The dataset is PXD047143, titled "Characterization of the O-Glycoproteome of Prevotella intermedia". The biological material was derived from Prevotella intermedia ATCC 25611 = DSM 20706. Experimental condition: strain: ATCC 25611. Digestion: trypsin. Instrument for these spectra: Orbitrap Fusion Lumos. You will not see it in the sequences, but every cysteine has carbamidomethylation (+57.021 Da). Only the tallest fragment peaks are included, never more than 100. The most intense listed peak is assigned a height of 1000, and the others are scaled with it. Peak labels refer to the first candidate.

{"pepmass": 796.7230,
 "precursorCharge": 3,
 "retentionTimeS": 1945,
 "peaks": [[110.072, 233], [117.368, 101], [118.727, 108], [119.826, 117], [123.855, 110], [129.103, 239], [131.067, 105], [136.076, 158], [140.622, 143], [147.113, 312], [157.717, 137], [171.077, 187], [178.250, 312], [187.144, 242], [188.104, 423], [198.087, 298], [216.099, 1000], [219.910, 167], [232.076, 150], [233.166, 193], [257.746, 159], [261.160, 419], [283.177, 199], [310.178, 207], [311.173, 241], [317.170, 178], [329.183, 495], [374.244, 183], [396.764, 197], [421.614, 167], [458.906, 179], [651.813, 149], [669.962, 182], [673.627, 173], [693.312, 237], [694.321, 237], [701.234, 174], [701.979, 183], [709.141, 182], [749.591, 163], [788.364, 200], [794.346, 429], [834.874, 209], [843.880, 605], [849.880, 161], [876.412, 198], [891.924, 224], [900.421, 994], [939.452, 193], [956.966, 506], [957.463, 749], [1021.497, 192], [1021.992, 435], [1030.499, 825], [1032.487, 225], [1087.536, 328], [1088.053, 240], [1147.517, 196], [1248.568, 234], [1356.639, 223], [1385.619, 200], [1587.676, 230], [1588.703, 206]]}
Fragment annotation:
- 110.072: imm. H
- 129.103: y1-H2O
- 136.076: imm. Y
- 147.113: y1
- 188.104: a2
- 198.087: b2-H2O
- 216.099: b2
- 233.166: IF-CO internal
- 261.160: IF internal
- 310.178: y2
- 311.173: b3-H2O
- 329.183: b3
- 374.244: IFI internal
- 693.312: y11^2
- 794.346: y13^2
- 834.874: y14-H2O^2
- 843.880: y14^2
- 900.421: y15^2
- 956.966: y16^2
- 957.463: y16^2 iso1
- 1021.497: y17-H2O^2
- 1021.992: y17-NH3^2
- 1030.499: y17^2
- 1032.487: y8
- 1147.517: y9
- 1248.568: y10
- 1385.619: y11
- 1587.676: y13
Peptide candidates:
1. NTIFILVSDHTN[Deamidated]QSNHQQYK - probable
2. NTIFILVSDHTNQSN[Deamidated]HQQYK - unlikely
Too few site-determining ions to place the modification firmly.
Modifications: deamidation on N12 | Formula: C104H158N30O35 | Cleavages seen: 12 of 19 | Measured neutral mass: 2387.147 Da | Residues whose order the peaks leave open: N1-T2, S8-D9, Q13-Q18